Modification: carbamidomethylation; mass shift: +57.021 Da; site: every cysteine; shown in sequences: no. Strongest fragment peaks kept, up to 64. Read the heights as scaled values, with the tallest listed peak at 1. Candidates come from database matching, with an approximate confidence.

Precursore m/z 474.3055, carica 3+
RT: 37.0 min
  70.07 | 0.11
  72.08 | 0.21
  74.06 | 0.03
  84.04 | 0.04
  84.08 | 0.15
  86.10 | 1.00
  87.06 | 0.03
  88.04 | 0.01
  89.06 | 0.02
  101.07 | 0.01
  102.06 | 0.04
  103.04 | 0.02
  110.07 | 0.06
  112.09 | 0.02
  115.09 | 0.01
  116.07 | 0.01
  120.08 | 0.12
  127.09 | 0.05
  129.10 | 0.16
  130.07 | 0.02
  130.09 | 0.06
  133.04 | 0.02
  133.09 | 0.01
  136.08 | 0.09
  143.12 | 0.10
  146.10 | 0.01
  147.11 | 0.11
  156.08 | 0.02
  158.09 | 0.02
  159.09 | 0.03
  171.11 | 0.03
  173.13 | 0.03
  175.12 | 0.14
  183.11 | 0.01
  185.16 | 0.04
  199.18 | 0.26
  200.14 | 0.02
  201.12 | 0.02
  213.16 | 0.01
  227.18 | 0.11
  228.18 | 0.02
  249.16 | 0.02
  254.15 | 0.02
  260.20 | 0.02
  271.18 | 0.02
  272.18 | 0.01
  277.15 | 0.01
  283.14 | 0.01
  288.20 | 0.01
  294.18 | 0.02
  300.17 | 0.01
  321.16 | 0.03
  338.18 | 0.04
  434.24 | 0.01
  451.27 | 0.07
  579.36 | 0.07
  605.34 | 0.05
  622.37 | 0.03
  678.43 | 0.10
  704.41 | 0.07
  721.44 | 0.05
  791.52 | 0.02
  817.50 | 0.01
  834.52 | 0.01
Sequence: KILHSVLLNQKK
Estimated confidence: 55%
Runners-up: KVLDKHSIVILR [5%]
Measured neutral mass: 1419.895 Da
Peak annotations (top candidate):
ion	m/z
imm V	72.08
y1++	74.06
imm Q-NH3	84.04
imm K-NH3	84.08
imm L/I	86.10
imm N	87.06
imm Q	101.07
imm H	110.07
y1-H2O	129.10
y1-NH3	130.09
y1	147.11
internal-VL-CO	185.16
internal-IL-CO	199.18
internal-VL	213.16
internal-IL	227.18
internal-LHS	338.18
internal-ILHS	451.27
b5	579.36
b6	678.43

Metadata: Protease: trypsin. The data were collected using HCD fragmentation.